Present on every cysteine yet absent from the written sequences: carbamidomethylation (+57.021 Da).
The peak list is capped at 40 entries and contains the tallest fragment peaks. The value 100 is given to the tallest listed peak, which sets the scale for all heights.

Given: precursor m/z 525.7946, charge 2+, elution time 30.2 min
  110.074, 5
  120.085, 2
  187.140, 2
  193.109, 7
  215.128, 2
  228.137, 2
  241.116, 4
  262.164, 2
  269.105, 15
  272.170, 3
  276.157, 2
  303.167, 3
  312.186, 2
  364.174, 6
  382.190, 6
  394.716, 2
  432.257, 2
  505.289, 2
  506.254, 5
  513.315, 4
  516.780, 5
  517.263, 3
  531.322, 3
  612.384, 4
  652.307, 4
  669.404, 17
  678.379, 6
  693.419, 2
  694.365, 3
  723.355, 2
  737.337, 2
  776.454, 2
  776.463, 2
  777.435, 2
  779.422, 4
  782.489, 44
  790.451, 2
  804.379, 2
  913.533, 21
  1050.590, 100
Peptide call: HMLGVQIPR
Est. probability: 99%
Mods: none
Formula: C46H79N15O11S
Precursor error: -5.5 ppm
Matched intensity: 72%
Backbone bonds with an ion: 6 of 8
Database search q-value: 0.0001
What each peak is:
  110.074, 5 <?>
  120.085, 2 <?>
  187.140, 2 <?>
  193.109, 7 <?>
  215.128, 2 <?>
  228.137, 2 <internal-VQ>
  241.116, 4 <?>
  262.164, 2 <?>
  269.105, 15 <b2>
  272.170, 3 <y2>
  276.157, 2 <?>
  303.167, 3 <?>
  312.186, 2 <?>
  364.174, 6 <?>
  382.190, 6 <b3>
  394.716, 2 <?>
  432.257, 2 <?>
  505.289, 2 <?>
  506.254, 5 <?>
  513.315, 4 <y4>
  516.780, 5 <?>
  517.263, 3 <?>
  531.322, 3 <?>
  612.384, 4 <y5>
  652.307, 4 <?>
  669.404, 17 <y6>
  678.379, 6 <?>
  693.419, 2 <?>
  694.365, 3 <?>
  723.355, 2 <?>
  737.337, 2 <?>
  776.454, 2 <?>
  776.463, 2 <?>
  777.435, 2 <?>
  779.422, 4 <b7>
  782.489, 44 <y7>
  790.451, 2 <?>
  804.379, 2 <?>
  913.533, 21 <y8>
  1050.590, 100 <parent>

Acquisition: Enzyme: trypsin.